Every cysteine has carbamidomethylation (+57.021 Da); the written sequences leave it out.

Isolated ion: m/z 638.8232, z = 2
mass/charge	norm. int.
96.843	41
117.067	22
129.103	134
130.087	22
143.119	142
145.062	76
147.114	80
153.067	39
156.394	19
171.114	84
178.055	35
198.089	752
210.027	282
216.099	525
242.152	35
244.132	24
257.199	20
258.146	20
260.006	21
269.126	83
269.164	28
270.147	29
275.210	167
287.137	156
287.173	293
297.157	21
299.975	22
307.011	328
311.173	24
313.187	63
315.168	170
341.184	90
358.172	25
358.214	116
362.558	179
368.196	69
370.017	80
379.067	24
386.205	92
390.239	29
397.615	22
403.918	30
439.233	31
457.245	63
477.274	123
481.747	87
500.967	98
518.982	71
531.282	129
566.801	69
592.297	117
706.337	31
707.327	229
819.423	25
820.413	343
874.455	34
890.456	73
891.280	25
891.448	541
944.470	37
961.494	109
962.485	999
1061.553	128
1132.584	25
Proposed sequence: GSAVAALN(deam)DSDKK
Probability: 0.99
Mods: deamidation on N8
Formula: C52H89N15O22
Calculated mass: 1275.6307 Da
Precursor mass error: +0.9 ppm
Bond coverage: 11 of 12
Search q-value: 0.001
Peak annotations: 117.067 a2, 129.103 y1-H2O, 130.087 y1-NH3, 143.119 int. AV-CO, 145.062 b2, 147.114 y1, 171.114 int. AV, 198.089 b3-H2O, 216.099 b3, 242.152 int. AVA, 244.132 int. DK, 257.199 y2-H2O, 258.146 int. SAV, 275.210 y2, 287.173 a4, 297.157 b4-H2O, 315.168 b4, 358.214 a5, 368.196 b5-H2O, 386.205 b5, 390.239 y3, 439.233 b6-H2O, 457.245 b6, 477.274 y4, 481.747 y9++, 531.282 y10++, 566.801 y11++, 592.297 y5, 707.327 y6, 820.413 y7, 891.448 y8, 944.470 y9-H2O, 962.485 y9, 1061.553 y10, 1132.584 y11

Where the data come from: The peptides result from digestion with trypsin. Spectra were acquired on Q Exactive.